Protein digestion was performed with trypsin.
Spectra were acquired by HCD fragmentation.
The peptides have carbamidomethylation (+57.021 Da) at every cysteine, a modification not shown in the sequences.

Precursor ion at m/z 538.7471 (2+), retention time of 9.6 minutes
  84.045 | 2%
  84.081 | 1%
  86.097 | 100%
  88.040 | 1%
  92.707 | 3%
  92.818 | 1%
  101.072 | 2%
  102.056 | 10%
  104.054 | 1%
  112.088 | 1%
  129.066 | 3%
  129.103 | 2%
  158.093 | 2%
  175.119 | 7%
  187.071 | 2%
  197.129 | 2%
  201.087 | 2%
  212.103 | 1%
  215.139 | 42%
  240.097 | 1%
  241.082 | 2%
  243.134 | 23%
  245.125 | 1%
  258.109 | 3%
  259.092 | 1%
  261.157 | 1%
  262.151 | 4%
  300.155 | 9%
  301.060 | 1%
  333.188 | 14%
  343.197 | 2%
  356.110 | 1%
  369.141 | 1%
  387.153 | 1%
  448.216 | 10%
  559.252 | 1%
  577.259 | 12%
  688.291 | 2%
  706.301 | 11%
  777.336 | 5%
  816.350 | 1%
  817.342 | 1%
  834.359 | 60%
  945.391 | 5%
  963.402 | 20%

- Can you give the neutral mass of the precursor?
  1075.480 Da = 2 × (m/z − 1.00728).

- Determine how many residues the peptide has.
  Length: 10 residues.

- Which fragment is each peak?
  y1 175.119 | y2 262.151 | y3 333.188 | y4 448.216 | y5 577.259 | y6 706.301 | y7 777.336 | y8 834.359 | y9 963.402 | b2 243.134 | b3 300.155 | y1-NH3 158.093 | y2-NH3 245.125 | y5-H2O 559.252 | y6-H2O 688.291 | y8-H2O 816.350 | y9-H2O 945.391 | a2 215.139 | int GA-CO 101.072 | int GA 129.066 | int EG 187.071 | int AE 201.087 | int EGA-H2O 240.097 | int EE-H2O 241.082 | int EGA 258.109 | int EE 259.092 | int EGAE 387.153 | E-H2O immonium 84.045 | L/I immonium 86.097 | D immonium 88.040 | E immonium 102.056 | R-NH3 immonium 112.088

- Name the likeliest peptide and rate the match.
  IEGAEEDASR 99%

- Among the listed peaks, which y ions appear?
  y1, y2, y3, y4, y5, y6, y7, y8 and y9.

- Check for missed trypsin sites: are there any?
  No missed cleavages.

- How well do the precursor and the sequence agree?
  The error is +1.4 ppm relative to the theoretical m/z of 538.7464.

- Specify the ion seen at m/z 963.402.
  The ion observed at m/z 963.402 is y9. It represents the last 9 residues (EGAEEDASR), charge 1+.